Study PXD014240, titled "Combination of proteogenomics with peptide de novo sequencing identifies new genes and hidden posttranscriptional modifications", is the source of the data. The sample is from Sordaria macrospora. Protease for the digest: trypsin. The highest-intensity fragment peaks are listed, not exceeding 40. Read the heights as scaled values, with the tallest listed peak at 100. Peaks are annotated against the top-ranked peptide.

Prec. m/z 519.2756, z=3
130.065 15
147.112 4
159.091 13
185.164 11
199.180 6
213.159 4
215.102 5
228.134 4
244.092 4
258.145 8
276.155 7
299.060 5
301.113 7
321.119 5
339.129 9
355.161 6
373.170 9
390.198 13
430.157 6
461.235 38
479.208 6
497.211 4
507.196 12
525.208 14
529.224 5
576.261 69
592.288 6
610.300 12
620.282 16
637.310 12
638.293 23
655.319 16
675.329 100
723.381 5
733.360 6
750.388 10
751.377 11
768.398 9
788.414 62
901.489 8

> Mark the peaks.
y1 147.112 | imm. W 159.091 | int(IV-CO) 185.164 | int(IV) 213.159 | int(VD) 215.102 | b2 228.134 | int(NE) 244.092 | y2-H2O 258.145 | y2 276.155 | int(DAN) 301.113 | y3-NH3 373.170 | y3 390.198 | int(DANE) 430.157 | y4 461.235 | y5 576.261 | b6-H2O 637.310 | b6-NH3 638.293 | b6 655.319 | y6 675.329 | b7-H2O 750.388 | b7-NH3 751.377 | b7 768.398 | y7 788.414 | y8 901.489

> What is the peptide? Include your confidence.
#1 INGPSWLIVDANEK	99%

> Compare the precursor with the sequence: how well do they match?
The theoretical value, m/z 519.2753, yields a relative error of +0.5 ppm.

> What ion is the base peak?
m/z 675.329 is assigned as y6, that is, the last 6 residues (VDANEK), charge 1+.

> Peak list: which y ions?
y1, y2, y3, y4, y5, y6, y7 and y8.